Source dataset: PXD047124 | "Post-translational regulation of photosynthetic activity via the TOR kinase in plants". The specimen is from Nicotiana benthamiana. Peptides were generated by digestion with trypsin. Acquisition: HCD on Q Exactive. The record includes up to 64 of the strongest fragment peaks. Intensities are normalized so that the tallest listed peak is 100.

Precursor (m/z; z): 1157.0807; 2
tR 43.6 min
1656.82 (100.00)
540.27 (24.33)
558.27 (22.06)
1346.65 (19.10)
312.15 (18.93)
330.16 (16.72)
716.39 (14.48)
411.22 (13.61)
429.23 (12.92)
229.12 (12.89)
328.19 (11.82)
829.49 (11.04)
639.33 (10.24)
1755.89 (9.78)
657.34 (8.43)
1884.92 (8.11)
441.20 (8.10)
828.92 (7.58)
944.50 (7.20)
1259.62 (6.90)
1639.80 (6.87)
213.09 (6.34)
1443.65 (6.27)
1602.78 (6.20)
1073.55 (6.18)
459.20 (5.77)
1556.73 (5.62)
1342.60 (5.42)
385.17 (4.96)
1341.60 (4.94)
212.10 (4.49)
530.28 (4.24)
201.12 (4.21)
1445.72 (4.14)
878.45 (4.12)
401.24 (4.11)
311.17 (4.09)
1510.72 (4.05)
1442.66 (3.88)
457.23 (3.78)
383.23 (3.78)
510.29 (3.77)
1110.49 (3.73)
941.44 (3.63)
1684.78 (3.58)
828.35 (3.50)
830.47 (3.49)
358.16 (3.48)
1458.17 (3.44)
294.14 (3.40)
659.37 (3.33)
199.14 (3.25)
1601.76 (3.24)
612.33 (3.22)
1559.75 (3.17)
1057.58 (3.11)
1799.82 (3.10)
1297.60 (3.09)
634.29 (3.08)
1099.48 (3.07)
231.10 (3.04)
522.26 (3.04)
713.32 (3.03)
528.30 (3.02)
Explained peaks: 1656.82 is y15+ | 540.27 is b5-H2O+ | 558.27 is b5+ | 1346.65 is y12+ | 312.15 is b3-H2O+ | 330.16 is b3+ | 716.39 is y7+ | 411.22 is b4-H2O+ | 429.23 is b4+ | 229.12 is int VE | 328.19 is int VVE | 639.33 is b6-H2O+ | 1755.89 is y16+ | 657.34 is b6+ | 1884.92 is y17+ | 828.92 is y15++ | 944.50 is y9+ | 1259.62 is y11+ | 1639.80 is y15-NH3+ | 213.09 is b2-H2O+ | 1073.55 is y10+ | 212.10 is int PN | 530.28 is a5+ | 201.12 is int TV | 1445.72 is y13+ | 878.45 is y16++ | 401.24 is a4+ | 311.17 is int VPN | 358.16 is int EDI | 659.37 is y6+ | 199.14 is int VV | 1559.75 is y14+ | 231.10 is b2+ | 713.32 is int PNVSWE
Proposed peptides:
1) ETVVEVPNVSWEDIGGLENVK | confident
Chemical formula: C102H161N25O36; Calculated mass: 2312.1536 Da; Mass error: -2.9 ppm; Matched intensity: 75%; Cleavages seen: 13 of 20; Stretches of unproven order: E1-T2, D13-I14, G16-K21